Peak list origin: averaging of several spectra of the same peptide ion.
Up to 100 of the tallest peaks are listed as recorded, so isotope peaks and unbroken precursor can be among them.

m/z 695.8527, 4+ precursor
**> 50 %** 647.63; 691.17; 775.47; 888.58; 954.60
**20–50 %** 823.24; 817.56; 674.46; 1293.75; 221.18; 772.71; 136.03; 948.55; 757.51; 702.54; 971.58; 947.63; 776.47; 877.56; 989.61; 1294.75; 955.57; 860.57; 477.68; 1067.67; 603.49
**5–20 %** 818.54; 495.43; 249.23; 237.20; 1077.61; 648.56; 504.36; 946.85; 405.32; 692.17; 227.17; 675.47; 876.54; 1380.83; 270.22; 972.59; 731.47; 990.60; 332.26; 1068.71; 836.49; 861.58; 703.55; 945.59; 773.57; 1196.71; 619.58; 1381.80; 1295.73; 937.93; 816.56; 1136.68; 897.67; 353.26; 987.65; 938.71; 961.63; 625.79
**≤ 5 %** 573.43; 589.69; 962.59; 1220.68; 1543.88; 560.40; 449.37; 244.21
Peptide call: TFRPGDTITFTYSPELHDVVEVTR, probability 0.99
Modified residues: none; Elemental formula: C125H190N32O40; Share of listed intensity explained: 75%; Cleavages seen: 17 of 23; Stretches of unproven order: T1-F2, P4-D6, E21-R24
Matched peaks:
  504.36 y4
  603.49 y5
  702.54 y6
  817.56 y7
  954.60 y8
  1067.67 y9
  1196.71 y10
  1293.75 y11
  647.63 y11²⁺
  1380.83 y12
  691.17 y12²⁺
  1543.88 y13
  772.71 y13²⁺
  823.24 y14²⁺
  249.23 b2
  405.32 b3
  674.46 b6
  775.47 b7
  888.58 b8
  989.61 b9
  495.43 b9²⁺
  1136.68 b10
  619.58 b11²⁺
  757.51 b7-H2O
  971.58 b9-H2O
  1220.68 b11-NH3
  221.18 a2
  860.57 a8
  961.63 a9
  136.03 Imm-Y
  675.47 b6+i
  703.55 y6+i
  776.47 b7+i
  818.54 y7+i
  955.57 y8+i
  990.60 b9+i
  1068.71 y9+i
  1294.75 y11+i
  1381.80 y12+i

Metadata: The specimen is from Zea mays. Peptides were fragmented with HCD. Fragments were measured at unit resolution, so match them within 0.5 m/z.